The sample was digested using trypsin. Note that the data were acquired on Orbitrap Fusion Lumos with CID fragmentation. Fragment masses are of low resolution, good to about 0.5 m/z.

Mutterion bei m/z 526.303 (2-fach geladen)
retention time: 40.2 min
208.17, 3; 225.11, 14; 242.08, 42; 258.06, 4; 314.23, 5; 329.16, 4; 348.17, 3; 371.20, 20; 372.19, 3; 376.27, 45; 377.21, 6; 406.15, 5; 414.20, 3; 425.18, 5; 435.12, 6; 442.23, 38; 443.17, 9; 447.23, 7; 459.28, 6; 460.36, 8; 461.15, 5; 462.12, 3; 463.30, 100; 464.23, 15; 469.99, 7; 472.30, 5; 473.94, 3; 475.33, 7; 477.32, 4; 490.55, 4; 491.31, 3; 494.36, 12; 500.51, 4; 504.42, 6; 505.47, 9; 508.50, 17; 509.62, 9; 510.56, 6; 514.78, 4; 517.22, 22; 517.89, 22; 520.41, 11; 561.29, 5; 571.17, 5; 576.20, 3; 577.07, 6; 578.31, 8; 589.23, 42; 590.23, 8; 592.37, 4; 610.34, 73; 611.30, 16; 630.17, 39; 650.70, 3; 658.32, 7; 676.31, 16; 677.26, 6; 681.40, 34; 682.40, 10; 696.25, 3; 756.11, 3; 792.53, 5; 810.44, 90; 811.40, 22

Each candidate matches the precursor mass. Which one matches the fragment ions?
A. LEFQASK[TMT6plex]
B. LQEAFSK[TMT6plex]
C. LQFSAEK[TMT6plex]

Option B, LQEAFSK[TMT6plex].

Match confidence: firm, 99%
Interpreted peaks: 225.11 (b2-NH3+); 242.08 (b2+); 371.20 (b3+); 372.19 (b3+ isotope); 376.27 (y1+); 377.21 (y1+ isotope); 414.20 (a4+); 425.18 (b4-NH3+); 442.23 (b4+); 443.17 (b4+ isotope); 463.30 (y2+); 464.23 (y2+ isotope); 517.22 (prec-H2O++); 561.29 (a5+); 571.17 (b5-H2O+); 589.23 (b5+); 590.23 (b5+ isotope); 592.37 (y3-H2O+); 610.34 (y3+); 611.30 (y3+ isotope); 658.32 (b6-H2O+); 676.31 (b6+); 677.26 (b6+ isotope); 681.40 (y4+); 682.40 (y4+ isotope); 792.53 (y5-H2O+); 810.44 (y5+); 811.40 (y5+ isotope)